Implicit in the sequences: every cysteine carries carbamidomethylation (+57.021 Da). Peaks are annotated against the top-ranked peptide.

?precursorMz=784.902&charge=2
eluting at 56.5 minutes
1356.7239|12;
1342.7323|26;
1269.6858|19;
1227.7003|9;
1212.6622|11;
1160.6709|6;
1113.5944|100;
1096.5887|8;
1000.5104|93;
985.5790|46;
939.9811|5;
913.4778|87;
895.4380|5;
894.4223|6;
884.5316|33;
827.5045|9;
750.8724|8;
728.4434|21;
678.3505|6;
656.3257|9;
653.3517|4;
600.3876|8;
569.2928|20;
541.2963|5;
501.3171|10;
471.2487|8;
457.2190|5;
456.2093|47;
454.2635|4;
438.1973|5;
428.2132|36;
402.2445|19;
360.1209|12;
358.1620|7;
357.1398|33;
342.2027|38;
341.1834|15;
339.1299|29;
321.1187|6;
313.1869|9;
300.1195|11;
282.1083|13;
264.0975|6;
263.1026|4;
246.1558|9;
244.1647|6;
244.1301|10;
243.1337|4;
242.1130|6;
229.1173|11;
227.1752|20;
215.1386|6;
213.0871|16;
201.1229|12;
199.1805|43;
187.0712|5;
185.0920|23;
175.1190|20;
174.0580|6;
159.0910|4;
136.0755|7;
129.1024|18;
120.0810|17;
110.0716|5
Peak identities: none made
Peptide: unknown
Measured neutral mass: 1567.789 Da

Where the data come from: Peptides were generated by digestion with trypsin. Spectrometer: Q Exactive HF.